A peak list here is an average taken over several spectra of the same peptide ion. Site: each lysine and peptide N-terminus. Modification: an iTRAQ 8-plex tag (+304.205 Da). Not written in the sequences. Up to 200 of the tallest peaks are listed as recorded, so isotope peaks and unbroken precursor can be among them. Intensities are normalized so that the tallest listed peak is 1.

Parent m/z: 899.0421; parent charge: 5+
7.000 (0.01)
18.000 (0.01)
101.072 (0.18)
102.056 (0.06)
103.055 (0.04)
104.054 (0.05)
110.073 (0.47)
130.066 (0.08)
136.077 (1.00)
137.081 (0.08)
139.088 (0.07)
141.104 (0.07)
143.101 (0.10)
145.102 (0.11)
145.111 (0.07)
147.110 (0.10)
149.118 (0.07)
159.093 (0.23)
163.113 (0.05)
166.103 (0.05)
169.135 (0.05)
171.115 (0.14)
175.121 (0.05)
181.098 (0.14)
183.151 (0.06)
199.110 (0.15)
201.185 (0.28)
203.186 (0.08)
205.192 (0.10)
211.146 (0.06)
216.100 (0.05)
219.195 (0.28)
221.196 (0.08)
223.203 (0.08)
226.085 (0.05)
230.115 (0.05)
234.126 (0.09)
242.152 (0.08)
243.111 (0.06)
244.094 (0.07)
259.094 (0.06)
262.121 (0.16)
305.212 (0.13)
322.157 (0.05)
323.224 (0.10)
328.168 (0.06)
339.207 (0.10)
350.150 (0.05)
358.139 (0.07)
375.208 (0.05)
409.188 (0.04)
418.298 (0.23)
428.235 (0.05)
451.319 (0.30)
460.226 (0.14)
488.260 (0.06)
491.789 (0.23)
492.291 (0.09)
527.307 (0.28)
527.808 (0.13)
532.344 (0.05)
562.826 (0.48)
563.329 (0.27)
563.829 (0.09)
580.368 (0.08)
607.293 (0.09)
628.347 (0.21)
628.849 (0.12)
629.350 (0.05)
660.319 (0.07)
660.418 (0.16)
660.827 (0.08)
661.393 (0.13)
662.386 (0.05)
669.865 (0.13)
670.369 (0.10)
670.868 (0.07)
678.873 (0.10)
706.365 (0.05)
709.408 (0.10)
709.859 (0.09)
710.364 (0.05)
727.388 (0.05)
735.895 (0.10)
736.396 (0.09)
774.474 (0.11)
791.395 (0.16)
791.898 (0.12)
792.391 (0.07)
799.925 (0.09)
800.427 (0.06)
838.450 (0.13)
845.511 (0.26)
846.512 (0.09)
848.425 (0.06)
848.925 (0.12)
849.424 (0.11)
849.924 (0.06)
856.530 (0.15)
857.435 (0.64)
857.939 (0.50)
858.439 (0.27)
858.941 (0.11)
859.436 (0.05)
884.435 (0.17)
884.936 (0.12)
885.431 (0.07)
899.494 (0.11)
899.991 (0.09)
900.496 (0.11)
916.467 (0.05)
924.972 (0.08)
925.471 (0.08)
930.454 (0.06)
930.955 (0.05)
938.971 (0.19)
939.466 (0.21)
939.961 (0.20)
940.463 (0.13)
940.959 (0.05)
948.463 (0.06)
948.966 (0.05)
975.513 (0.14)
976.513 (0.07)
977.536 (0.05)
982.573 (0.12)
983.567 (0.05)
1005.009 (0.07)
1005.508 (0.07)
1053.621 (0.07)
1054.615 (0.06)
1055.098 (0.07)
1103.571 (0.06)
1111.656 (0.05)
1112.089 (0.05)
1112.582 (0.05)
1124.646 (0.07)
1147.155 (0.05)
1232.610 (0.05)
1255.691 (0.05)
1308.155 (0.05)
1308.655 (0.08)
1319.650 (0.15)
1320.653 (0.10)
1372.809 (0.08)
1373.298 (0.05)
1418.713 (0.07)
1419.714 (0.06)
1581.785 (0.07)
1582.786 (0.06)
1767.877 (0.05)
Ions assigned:
  101.07 immonium Q
  102.06 immonium E
  104.05 immonium M
  110.07 immonium H
  136.08 immonium Y
  137.08 immonium Y isotope
  159.09 immonium W
  171.12 int PT-CO
  181.10 int PT-H2O
  199.11 int PT
  216.10 int TN
  226.09 int NE-H2O
  234.13 int FN-CO
  242.15 int LQ
  243.11 int NQ
  244.09 int NE
  259.09 int EE
  262.12 int FN
  305.21 cleaved tag
  322.16 int WY-CO
  350.15 int WY
  358.14 int NQD
  375.21 int NFL
  409.19 int FNF
  418.30 b1
  428.24 int LQW
  451.32 y1
  460.23 int PTFN
  488.26 y5 2+
  491.79 b6 2+
  492.29 b6 2+ isotope
  527.31 b7 2+
  527.81 b7 2+ isotope
  532.34 b2
  562.83 b8 2+
  563.33 b8 2+ isotope
  563.83 b8 2+ 2nd isotope
  580.37 y2
  607.29 int PTFNF
  628.35 b9 2+
  628.85 b9 2+ isotope
  629.35 b9 2+ 2nd isotope
  660.32 y8 2+
  660.83 y8 2+ isotope
  661.39 b3
  662.39 b3 isotope
  669.87 b10-H2O 2+
  670.37 b10-H2O 2+ isotope
  670.87 b10-H2O 2+ 2nd isotope
  678.87 b10 2+
  709.41 y3
  709.86 y9 2+
  710.36 y9 2+ isotope
  727.39 b11-NH3 2+
  735.90 b11 2+
  736.40 b11 2+ isotope
  774.47 b4
  791.40 y10 2+
  791.90 y10 2+ isotope
  792.39 y10 2+ 2nd isotope
  799.93 b12 2+
  800.43 b12 2+ isotope
  838.45 y4
  845.51 b5
  846.51 b5 isotope
  848.43 b13-H2O 2+
  848.93 b13-NH3 2+
  849.42 b13-NH3 2+ isotope
  849.92 b13-NH3 2+ 2nd isotope
  857.44 b13 2+
  857.94 b13 2+ isotope
  858.44 b13 2+ 2nd isotope
  858.94 b13 2+ 3rd isotope
  884.44 y11 2+
  884.94 y11 2+ isotope
  885.43 y11 2+ 2nd isotope
  930.45 b14-NH3 2+
  930.96 b14-NH3 2+ isotope
  938.97 b14 2+
  939.47 b14 2+ isotope
  939.96 b14 2+ 2nd isotope
  940.46 b14 2+ 3rd isotope
  948.46 y12 2+
  948.97 y12 2+ isotope
  975.51 y5
  976.51 y5 isotope
  982.57 b6
  983.57 b6 isotope
  1005.01 y13 2+
  1005.51 y13 2+ isotope
  1053.62 b7
  1054.62 b7 isotope
  1103.57 y6
  1124.65 b8
  1232.61 y7
  1255.69 b9
  1308.16 y18 2+
  1308.66 y18 2+ isotope
  1319.65 y8
  1320.65 y8 isotope
  1418.71 y9
  1419.71 y9 isotope
  1581.79 y10
  1582.79 y10 isotope
  1767.88 y11
Best candidate: INELAHAAMTNQDYPTFNFLQWYVSEQHEEEK (0.99)
PTMs: only the fixed ones
Chemical formula: C188[13C]14H296N50[15N]2O62S
Theoretical neutral mass: 4490.1739 Da
Share of listed intensity explained: 79%
Cleavages seen: 27 of 31
Stretches of unproven order: P15-F19

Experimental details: organism=Escherichia coli. Note that fragmentation was by HCD.